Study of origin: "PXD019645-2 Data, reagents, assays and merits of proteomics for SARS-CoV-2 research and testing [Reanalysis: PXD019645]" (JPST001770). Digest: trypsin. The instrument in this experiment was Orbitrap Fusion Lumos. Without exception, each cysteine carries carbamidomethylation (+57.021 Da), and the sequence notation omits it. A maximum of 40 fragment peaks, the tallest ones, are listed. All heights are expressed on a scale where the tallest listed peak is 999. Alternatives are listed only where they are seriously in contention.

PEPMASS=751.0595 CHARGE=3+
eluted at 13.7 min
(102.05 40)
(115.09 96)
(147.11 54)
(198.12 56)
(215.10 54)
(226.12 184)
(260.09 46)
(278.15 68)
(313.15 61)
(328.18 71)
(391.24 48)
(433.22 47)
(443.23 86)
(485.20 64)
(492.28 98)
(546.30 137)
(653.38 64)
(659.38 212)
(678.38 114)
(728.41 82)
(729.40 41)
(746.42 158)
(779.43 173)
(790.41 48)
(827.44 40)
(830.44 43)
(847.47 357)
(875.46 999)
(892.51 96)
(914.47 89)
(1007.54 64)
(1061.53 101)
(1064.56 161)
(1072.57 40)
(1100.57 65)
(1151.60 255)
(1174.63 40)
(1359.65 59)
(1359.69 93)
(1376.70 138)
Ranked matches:
* RFELLSEPQSGDLTSVTLMK, probability 99%
Molecular formula: C98H163N25O33S
Calculated monoisotopic mass: 2250.1566 Da
Precursor mass error: +0.0 ppm
Matched intensity: 83%
Backbone bonds with an ion: 15 of 19
Precursor neutral mass: 2250.157 Da
Fragment assignments: 875.46 -> b7 | 847.47 -> a7 | 1151.60 -> y11 | 659.38 -> b5 | 226.12 -> int(PQ) | 779.43 -> y7 | 1064.56 -> y10 | 746.42 -> b6 | 1376.70 -> y13 | 546.30 -> b4 | 678.38 -> y6 | 492.28 -> y4 | 892.51 -> y8 | 1359.69 -> y13-NH3 | 728.41 -> b6-H2O | 278.15 -> y2 | 1100.57 -> b9 | 1007.54 -> y9 | 485.20 -> int(PQSGD) | 313.15 -> int(PQS) | 1359.65 -> b12 | 198.12 -> int(PQ-CO) | 147.11 -> y1 | 391.24 -> y3 | 433.22 -> b3 | 260.09 -> int(SGD) | 102.05 -> immonium E